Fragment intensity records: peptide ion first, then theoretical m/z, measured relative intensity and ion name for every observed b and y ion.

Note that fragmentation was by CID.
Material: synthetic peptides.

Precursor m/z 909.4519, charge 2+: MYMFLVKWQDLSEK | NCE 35
(295.1111 100) <b2>
(363.1874 180) <y3>
(426.1516 150) <b3>
(476.2715 410) <y4>
(517.2693 20) <y8++>
(573.2200 110) <b4>
(591.2985 250) <y5>
(614.3063 10) <b9++>
(623.3455 10) <y10++>
(671.8198 70) <b10++>
(686.3041 200) <b5>
(696.8797 150) <y11++>
(719.3570 210) <y6>
(762.4000 270) <y12++>
(785.3724 290) <b6>
(843.9316 80) <y13++>
(1033.5312 1000) <y8>
(1099.5468 210) <b8>
(1132.5997 650) <y9>
(1227.6053 140) <b9>
(1245.6837 310) <y10>
(1342.6322 350) <b10>
(1392.7522 150) <y11>
(1455.7163 90) <b11>
(1523.7926 70) <y12>
(1542.7484 50) <b12>
(1671.7909 50) <b13>

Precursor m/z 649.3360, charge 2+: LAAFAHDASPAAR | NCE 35
(185.1284 20) <b2>
(256.1656 100) <b3>
(403.2340 70) <b4>
(412.7041 330) <y8++>
(414.2459 250) <y4>
(448.2227 140) <y9++>
(474.2711 70) <b5>
(501.2780 230) <y5>
(521.7569 370) <y10++>
(557.2755 670) <y11++>
(562.2802 20) <b12++>
(572.3151 470) <y6>
(592.7940 210) <y12++>
(611.3300 270) <b6>
(687.3420 630) <y7>
(726.3569 250) <b7>
(797.3940 120) <b8>
(824.4009 1000) <y8>
(884.4261 160) <b9>
(895.4380 560) <y9>
(1042.5065 90) <y10>
(1052.5160 20) <b11>
(1113.5436 50) <y11>
(1123.5531 70) <b12>

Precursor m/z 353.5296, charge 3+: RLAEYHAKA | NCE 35
(109.5786 50) <y2++>
(213.6266 160) <y4++>
(218.1499 40) <y2>
(270.1924 50) <b2>
(289.1870 190) <y3>
(295.1583 1000) <y5++>
(341.2296 260) <b3>
(385.7008 210) <b6++>
(421.2194 120) <b7++>
(426.2459 190) <y4>
(451.7402 20) <y8++>
(470.2722 750) <b4>
(485.2669 130) <b8++>
(589.3093 30) <y5>
(633.3355 170) <b5>
(770.3944 20) <b6>

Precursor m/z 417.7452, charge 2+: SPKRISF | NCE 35
(166.0863 203) <y1>
(185.0921 152) <b2>
(235.1477 51) <b4++>
(253.1183 190) <y2>
(291.6897 152) <b5++>
(313.1870 63) <b3>
(325.7029 899) <y5++>
(335.2057 443) <b6++>
(366.2024 51) <y3>
(374.2292 1000) <y6++>
(469.2881 127) <b4>
(522.3035 329) <y4>
(582.3722 177) <b5>
(650.3984 430) <y5>
(669.4042 114) <b6>
(747.4512 51) <y6>

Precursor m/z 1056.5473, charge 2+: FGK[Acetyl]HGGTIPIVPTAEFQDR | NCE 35
(375.2027 20) <b3>
(512.2616 30) <b4>
(565.2729 40) <y4>
(569.2831 30) <b5>
(626.3045 20) <b6>
(693.3748 10) <y12++>
(694.3155 20) <y5>
(727.3522 50) <b7>
(765.3526 20) <y6>
(840.4363 420) <b8>
(866.4003 10) <y7>
(869.4496 100) <y16++>
(937.4890 20) <b9>
(954.5023 20) <y17++>
(963.4531 550) <y8>
(983.0131 10) <y18++>
(1062.5215 70) <y9>
(1149.6415 320) <b11>
(1175.6055 10) <y10>
(1272.6583 1000) <y11>
(1385.7423 90) <y12>
(1418.7791 10) <b14>
(1486.7900 30) <y13>
(1543.8115 50) <y14>
(1547.8217 20) <b15>
(1600.8330 130) <y15>
(1737.8918 10) <y16>
(1937.9756 40) <b18>